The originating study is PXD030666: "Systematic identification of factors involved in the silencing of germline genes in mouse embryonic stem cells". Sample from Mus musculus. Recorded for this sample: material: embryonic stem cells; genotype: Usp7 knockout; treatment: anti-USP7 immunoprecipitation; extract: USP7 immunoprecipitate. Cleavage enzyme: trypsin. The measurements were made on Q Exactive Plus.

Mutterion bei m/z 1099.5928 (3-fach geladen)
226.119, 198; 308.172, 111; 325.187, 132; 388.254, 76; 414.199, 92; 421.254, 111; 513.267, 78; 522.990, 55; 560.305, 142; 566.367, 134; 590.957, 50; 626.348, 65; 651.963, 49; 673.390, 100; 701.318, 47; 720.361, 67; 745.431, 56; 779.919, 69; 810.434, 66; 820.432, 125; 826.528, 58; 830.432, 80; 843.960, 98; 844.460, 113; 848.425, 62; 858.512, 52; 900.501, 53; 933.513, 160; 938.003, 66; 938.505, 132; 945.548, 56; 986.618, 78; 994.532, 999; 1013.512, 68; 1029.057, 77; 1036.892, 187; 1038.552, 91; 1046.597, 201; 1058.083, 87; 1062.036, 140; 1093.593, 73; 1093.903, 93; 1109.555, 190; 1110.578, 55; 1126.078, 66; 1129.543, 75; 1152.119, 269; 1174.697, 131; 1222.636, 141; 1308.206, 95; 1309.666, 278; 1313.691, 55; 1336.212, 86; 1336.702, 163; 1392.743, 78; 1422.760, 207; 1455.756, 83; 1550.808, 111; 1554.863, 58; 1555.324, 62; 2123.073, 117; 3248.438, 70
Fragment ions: 388.254 y3 +LQK, 560.305 y5 +GD, 673.390 y6 +I, 810.434 y7 +H, 994.532 y9 +PS, 1109.555 y10 +D, 1222.636 y11 +L, 1309.666 y12 +S, 1422.760 y13 +L, 1550.808 y15 +GA, 1013.512 y20(2+), 2123.073 y21 +P, 1062.036 y21(2+), 1126.078 y22(2+) +K, 1336.212 y26(2+), 1392.743 y27(2+) +L, 1554.863 y30(2+) +PQV, 1036.892 y30(3+), 414.199 b4, 513.267 b5 +V, 626.348 b6 +L, 820.432 b8 +GH, 933.513 b9 +I, 1046.597 b10 +L, 1174.697 b11 +K, 938.003 b19(2+), 1152.119 b23(2+), 1029.057 b21-18(2+), 1093.593 prec-18(3+), 1093.903 prec-17(3+), 226.119 int. PQ, 308.172 int. LGH, 325.187 int. PQV, 421.254 int. LGHI, 938.505 b19(2+)+i, 1336.702 y26(2+)+i
Best match: TSPQVLGHILKPGTTESGALSLDPSHIGDLQK
Confidence in the match: almost certain
Modified residues: none
Chemical formula: C144H238N40O48
Calculated monoisotopic mass: 3295.7412 Da
Mass error: +4.7 ppm
Share of listed intensity explained: 74%
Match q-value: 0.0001
From protein: FMR1-interacting protein NUFIP2 (Nufip2, Q5F2E7)
Order not shown by the fragments: T1-S2, P3-Q4, G7-H8, G13-S17, G18-A19, P24-S25, G28-D29, L30-K32